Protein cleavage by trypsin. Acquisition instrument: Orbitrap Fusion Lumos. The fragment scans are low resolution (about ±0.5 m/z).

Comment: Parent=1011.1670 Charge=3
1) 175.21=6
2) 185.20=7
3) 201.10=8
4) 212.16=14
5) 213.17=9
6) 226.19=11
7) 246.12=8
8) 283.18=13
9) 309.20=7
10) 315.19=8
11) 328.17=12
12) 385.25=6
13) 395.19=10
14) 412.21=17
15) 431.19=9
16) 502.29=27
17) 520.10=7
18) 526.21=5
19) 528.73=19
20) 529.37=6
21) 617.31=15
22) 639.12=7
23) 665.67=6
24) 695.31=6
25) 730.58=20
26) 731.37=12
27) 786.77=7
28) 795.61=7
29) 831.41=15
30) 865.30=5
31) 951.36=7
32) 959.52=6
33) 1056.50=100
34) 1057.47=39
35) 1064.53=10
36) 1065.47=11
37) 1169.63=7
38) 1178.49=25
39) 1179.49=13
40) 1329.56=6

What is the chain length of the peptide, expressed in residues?
A total of 28 residues.

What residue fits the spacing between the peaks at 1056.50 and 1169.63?
The gap is 113.13, which matches leucine or isoleucine (L/I), residue mass 113.08.

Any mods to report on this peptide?
Yes. Reportable: carbamidomethylation on C7 and carbamidomethylation on C16.

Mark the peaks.
175.21 -> y1 +R, 431.19 -> y5, 502.29 -> y6 +A, 617.31 -> y7 +D, 309.20 -> y7^2+, 831.41 -> y9 +TI, 959.52 -> y10 +Q, 1056.50 -> y11 +P, 528.73 -> y11^2+, 1169.63 -> y12 +I, 201.10 -> b2 +IS, 951.36 -> b8, 1064.53 -> b9 +L, 1178.49 -> b10 +N, 695.31 -> b12^2+ +PN, 795.61 -> b14^2+ +AE, 1057.47 -> y11 isotope, 1179.49 -> b10 isotope

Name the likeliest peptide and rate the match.
ISIGPHC(cam)WLNPNAELC(cam)IPQTIDAGAAGR - 99%

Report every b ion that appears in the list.
b2, b8, b9, b10, b12 and b14.